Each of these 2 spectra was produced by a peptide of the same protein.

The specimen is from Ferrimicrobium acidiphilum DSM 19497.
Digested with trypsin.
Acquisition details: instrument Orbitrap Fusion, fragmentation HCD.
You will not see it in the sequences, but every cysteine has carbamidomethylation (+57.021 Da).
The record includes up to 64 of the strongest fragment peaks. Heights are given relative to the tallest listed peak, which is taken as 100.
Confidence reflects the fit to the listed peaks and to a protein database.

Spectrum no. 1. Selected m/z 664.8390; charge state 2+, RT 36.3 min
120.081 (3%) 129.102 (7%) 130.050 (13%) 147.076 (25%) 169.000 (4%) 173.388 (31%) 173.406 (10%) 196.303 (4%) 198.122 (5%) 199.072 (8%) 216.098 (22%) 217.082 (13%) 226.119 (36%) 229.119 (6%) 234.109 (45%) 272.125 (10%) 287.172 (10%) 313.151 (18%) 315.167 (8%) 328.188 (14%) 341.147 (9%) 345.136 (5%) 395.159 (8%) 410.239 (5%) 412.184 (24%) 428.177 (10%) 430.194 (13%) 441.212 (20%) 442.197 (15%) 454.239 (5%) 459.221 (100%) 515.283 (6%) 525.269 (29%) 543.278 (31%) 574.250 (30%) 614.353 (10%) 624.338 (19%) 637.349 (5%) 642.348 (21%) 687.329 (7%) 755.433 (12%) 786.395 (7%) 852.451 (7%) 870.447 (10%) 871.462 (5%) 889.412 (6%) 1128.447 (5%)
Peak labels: 147.076 [y1], 234.109 [y2], 459.221 [y4], 574.250 [y5], 687.329 [y6], 786.395 [y7], 216.098 [b3], 315.167 [b4], 430.194 [b5], 543.278 [b6], 642.348 [b7], 755.433 [b8], 870.447 [b9], 130.050 [y1-NH3], 217.082 [y2-NH3], 345.136 [y3-NH3], 441.212 [y4-H2O], 442.197 [y4-NH3], 412.184 [b5-H2O], 525.269 [b6-H2O], 624.338 [b7-H2O], 852.451 [b9-H2O], 287.172 [a4], 515.283 [a6], 614.353 [a7], 198.122 [PQ-CO internal], 226.119 [PQ internal], 229.119 [DL internal], 272.125 [GVD internal], 313.151 [PQS internal], 328.188 [VDL internal], 341.147 [DPQ internal], 428.177 [DPQS internal]
Best hit: SAGVDLVLDPQSQ (99%)

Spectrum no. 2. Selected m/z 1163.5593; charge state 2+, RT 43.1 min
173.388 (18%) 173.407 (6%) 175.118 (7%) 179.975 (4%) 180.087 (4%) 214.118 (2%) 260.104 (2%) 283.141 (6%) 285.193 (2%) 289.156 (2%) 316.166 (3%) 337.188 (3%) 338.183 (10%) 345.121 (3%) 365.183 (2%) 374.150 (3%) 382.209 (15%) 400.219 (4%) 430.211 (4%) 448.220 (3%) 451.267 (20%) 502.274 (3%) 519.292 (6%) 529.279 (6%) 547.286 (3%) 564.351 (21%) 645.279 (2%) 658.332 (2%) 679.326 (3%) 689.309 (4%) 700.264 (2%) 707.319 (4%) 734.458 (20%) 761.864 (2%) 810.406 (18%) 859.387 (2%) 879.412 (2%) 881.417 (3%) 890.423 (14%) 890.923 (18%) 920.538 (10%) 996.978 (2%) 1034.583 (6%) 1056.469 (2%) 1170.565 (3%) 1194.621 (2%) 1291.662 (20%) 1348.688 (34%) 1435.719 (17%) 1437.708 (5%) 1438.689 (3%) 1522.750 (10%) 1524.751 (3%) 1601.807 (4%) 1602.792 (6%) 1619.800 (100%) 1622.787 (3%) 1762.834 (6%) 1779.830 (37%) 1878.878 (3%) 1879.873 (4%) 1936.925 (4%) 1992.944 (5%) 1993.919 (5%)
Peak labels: 175.118 [y1], 338.183 [y2], 451.267 [y3], 564.351 [y4], 734.458 [y6], 920.538 [y7], 1034.583 [y8], 1194.621 [y9], 1291.662 [y10], 1348.688 [y11], 1435.719 [y12], 1522.750 [y13], 1619.800 [y14], 810.406 [y14²⁺], 1779.830 [y15], 890.423 [y15²⁺], 1992.944 [y18], 996.978 [y18²⁺], 448.220 [b5], 547.286 [b6], 707.319 [b7], 1601.807 [y14-H2O], 1602.792 [y14-NH3], 881.417 [y15-H2O²⁺], 316.166 [b3-H2O], 430.211 [b5-H2O], 529.279 [b6-H2O], 689.309 [b7-H2O], 519.292 [a6], 679.326 [a7], 214.118 [VGG internal], 345.121 [CPS internal], 374.150 [GGVC internal], 890.923 [y15²⁺+i]
Best hit: FSVGGVCPSSGPCNWGIILYR (99%)

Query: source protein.
Bacterial extracellular solute-binding protein (FEAC_02050, A0A0D8FX36).

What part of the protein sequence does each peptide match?
SAGVDLVLDPQSQ (470-482), FSVGGVCPSSGPCNWGIILYR (486-506).

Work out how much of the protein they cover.
Covered residues: 34/605 (6%).